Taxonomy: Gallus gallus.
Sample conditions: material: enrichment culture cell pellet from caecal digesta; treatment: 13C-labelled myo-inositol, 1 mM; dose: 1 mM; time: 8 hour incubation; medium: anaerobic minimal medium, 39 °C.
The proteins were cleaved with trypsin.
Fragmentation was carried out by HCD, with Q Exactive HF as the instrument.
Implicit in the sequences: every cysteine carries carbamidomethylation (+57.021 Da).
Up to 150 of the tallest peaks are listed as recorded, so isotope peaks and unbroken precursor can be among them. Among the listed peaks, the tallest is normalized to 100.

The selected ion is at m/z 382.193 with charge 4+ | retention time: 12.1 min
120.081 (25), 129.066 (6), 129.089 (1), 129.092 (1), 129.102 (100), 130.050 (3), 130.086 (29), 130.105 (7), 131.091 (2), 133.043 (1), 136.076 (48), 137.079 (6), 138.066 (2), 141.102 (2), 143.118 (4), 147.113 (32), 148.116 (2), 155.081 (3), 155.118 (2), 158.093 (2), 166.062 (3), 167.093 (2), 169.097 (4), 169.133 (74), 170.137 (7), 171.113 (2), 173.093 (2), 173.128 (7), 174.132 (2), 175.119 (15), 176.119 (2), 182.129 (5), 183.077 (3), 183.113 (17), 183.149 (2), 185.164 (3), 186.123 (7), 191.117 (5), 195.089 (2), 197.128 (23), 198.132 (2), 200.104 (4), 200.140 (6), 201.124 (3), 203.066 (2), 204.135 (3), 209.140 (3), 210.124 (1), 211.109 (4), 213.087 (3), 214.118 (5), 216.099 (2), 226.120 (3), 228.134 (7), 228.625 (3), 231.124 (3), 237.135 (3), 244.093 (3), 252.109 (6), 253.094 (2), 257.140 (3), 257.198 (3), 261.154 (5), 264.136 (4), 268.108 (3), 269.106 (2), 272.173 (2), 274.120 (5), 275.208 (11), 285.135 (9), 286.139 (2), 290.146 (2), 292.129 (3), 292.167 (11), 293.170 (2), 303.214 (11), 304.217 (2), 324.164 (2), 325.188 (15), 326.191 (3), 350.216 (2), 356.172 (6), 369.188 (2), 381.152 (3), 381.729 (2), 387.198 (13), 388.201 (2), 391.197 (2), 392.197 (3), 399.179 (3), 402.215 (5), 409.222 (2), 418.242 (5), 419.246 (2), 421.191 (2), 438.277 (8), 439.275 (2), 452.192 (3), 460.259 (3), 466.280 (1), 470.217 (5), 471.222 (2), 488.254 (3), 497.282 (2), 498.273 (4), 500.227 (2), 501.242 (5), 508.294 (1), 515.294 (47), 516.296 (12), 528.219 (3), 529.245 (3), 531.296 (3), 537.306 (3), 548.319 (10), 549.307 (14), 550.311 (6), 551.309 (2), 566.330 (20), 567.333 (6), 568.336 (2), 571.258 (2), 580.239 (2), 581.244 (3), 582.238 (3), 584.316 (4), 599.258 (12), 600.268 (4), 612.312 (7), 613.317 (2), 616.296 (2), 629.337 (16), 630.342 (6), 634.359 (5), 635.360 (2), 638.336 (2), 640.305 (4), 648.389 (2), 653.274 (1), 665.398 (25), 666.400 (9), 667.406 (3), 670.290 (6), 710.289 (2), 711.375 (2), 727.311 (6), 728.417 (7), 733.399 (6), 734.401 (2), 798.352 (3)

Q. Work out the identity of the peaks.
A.
147.113  y1 +K
303.214  y2 +R
418.242  y3 +D
515.294  y4 +P
629.337  y5 +N
356.172  b3 +AFH
470.217  b4 +N
599.258  b5 +E
670.290  b6 +A
798.352  b7 +Q
129.102  y1-H2O
130.086  y1-NH3
497.282  y4-H2O
498.273  y4-NH3
612.312  y5-NH3
711.375  y6-NH3
581.244  b5-H2O
582.238  b5-NH3
653.274  b6-NH3
191.117  a2
369.188  internal PDR
381.152  internal HNE
399.179  internal FHN
452.192  internal HNEA
528.219  internal FHNE
120.081  imm F
130.105  y1-H2O 13C
131.091  y1-NH3 13C
148.116  y1 13C
304.217  y2 13C
419.246  y3 13C
471.222  b4 13C
516.296  y4 13C
613.317  y5-NH3 13C
630.342  y5 13C

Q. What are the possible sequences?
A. AFHNEAQVNPDRK
Probability correct: 99%
Other candidates: none found